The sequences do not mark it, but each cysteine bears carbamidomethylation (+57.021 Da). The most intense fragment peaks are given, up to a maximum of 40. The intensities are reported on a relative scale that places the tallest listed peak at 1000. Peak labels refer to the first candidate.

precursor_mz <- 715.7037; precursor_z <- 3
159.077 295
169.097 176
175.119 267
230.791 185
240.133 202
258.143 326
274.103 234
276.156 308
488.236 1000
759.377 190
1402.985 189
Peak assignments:
m/z 276.156: y2
m/z 488.236: y4
m/z 759.377: y7
m/z 159.077: b2
m/z 274.103: b3
m/z 258.143: y2-18
Peptide candidates: {"SADAVEKETGLSVVGTIPDEK": 0.90}
Modifications: none
Chemical formula: C91H153N23O36
Calculated monoisotopic mass: 2144.0849 Da
Error: +2.1 ppm
Matched intensity: 70%
Measured neutral mass: 2144.089 Da

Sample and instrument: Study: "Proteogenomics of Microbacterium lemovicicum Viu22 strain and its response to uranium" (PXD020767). In terms of species, the sample is from Microbacterium sp. LEw-1055. Experimental condition: strain: Viu22. Cleaved with trypsin. Instrument = Q Exactive HF.